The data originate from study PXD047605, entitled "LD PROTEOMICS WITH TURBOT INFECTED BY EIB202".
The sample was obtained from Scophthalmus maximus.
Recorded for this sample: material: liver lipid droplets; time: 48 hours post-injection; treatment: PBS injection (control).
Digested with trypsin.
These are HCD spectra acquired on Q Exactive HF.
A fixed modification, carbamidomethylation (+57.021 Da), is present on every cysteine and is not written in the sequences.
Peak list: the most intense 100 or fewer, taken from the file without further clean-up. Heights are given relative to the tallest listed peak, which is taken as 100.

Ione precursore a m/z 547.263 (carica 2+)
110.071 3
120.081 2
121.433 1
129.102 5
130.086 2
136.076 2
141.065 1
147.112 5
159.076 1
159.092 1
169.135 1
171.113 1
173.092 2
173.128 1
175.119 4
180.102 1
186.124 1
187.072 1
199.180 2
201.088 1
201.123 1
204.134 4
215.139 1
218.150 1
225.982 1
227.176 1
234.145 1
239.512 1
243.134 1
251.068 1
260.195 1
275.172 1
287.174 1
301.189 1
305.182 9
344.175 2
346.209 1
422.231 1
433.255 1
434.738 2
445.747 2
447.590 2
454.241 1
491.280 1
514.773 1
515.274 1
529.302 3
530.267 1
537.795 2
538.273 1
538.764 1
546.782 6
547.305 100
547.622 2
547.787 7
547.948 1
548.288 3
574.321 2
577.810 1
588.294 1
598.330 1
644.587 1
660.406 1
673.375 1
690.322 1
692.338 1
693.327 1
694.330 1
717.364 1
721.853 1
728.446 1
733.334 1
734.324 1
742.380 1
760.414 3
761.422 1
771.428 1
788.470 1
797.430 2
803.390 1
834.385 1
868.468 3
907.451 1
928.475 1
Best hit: GEM[+15.9949]SVDLAGAK, probability 99%
Modifications: oxidation on M3
Elemental formula: C44H76N12O18S
Theoretical neutral mass: 1092.5121 Da
Explained intensity: 11%
Backbone bonds with an ion: 7 of 10
Precursor neutral mass: 1092.511 Da
Order not shown by the fragments: G1-E2, S4-V5, D6-L7
Explained peaks: y1-H2O+ = 129.102 | y1+ = 147.112 | y8+ = 760.414 | y1-NH3+ = 130.086 | y6+ = 574.321 | a2+ = 159.076 | y8+ iso1 = 761.422 | y3+ = 275.172 | b2+ = 187.072 | y9+ = 907.451 | y4+ = 346.209 | y2-NH3+ = 201.123 | y2+ = 218.150